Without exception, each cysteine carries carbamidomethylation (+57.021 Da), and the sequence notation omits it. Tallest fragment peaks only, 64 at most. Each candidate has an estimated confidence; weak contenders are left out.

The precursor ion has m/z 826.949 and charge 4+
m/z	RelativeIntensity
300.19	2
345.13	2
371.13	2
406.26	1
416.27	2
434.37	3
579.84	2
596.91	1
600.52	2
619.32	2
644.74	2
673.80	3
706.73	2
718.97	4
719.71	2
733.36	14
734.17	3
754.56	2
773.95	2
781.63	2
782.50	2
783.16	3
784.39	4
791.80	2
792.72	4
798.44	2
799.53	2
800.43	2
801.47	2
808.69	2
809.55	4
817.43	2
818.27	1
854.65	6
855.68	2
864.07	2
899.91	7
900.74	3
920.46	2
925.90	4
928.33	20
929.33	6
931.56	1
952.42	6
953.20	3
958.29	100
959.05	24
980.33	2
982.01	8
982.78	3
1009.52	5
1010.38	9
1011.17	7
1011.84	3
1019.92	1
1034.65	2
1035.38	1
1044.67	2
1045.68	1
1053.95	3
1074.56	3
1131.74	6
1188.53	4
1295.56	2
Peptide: FGASAPGETIINEYGFSVPNVVNRVKALINK (prob. 0.99)
Monoisotopic mass: 3303.7616 Da
Cleavages seen: 5 of 30
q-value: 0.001
Species: Bacillus subtilis
Observed mass: 3303.767 Da
Residues whose order the peaks leave open: F1-A5, P6-I11, N12-E13, G15-V18, P19-K31
Matched peaks:
416.27	b5-H2O
434.37	b5
733.36	y13++
800.43	b9-H2O
928.33	y17++
958.29	y26+++
1009.52	y18++
1044.67	b11
1045.68	b11 iso1

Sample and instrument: Sample organism: Bacillus subtilis subsp. subtilis str. 168. Experimental condition: strain: 168 trp+; material: cells (intracellular proteins); extract: Arg-C digest; method: LTQ Orbitrap Elite, CID. The method of fragmentation was CID. Expect fragment mass errors of up to 0.5 m/z.